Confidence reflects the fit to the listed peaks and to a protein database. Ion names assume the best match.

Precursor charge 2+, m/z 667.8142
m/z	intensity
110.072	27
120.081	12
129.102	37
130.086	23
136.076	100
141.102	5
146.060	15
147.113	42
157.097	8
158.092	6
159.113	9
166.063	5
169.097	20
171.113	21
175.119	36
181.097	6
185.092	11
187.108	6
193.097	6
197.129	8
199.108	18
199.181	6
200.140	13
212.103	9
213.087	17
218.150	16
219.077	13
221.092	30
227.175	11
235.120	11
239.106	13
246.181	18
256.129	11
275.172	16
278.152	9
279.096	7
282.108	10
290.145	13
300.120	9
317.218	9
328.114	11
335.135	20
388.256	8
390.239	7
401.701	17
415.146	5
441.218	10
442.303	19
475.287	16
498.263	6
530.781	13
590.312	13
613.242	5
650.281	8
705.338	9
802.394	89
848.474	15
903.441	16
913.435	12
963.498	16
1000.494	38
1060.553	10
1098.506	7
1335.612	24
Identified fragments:
* 129.102 = y1-H2O
* 130.086 = y1-NH3
* 136.076 = Y immonium
* 147.113 = y1
* 171.113 = LG internal
* 181.097 = PT-H2O internal
* 185.092 = PD-CO internal
* 193.097 = a2
* 199.108 = PT internal
* 200.140 = y2-H2O
* 212.103 = NP internal
* 213.087 = PD internal
* 218.150 = y2
* 221.092 = b2
* 275.172 = y3
* 328.114 = PDD internal
* 335.135 = b3
* 388.256 = y4
* 401.701 = y8^2
* 415.146 = PDDS internal
* 475.287 = y5
* 590.312 = y6
* 613.242 = PTPDDS internal
* 705.338 = y7
* 802.394 = y8
* 903.441 = y9
* 1000.494 = y10
Candidates, best first:
  YGNPTPDDSLGAK [very high, 99%]
Monoisotopic mass: 1333.6150 Da
Precursor mass error: -0.9 ppm
Intensity explained: 58%
Bond coverage: 11 of 12
Neutral mass: 1333.614 Da
Order taken from the database: Y1-G2

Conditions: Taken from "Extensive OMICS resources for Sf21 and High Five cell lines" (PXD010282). Species in the dataset: Spodoptera frugiperda and Trichoplusia ni. Sample details: strain: Sf21; material: cells; extract: tryptic peptides, high pH reversed-phase prefractionated; method: MaxQuant Andromeda peak list, HCD FTMS. Proteins were digested with trypsin. Charge deconvolution was applied to those fragments whose charge was readable.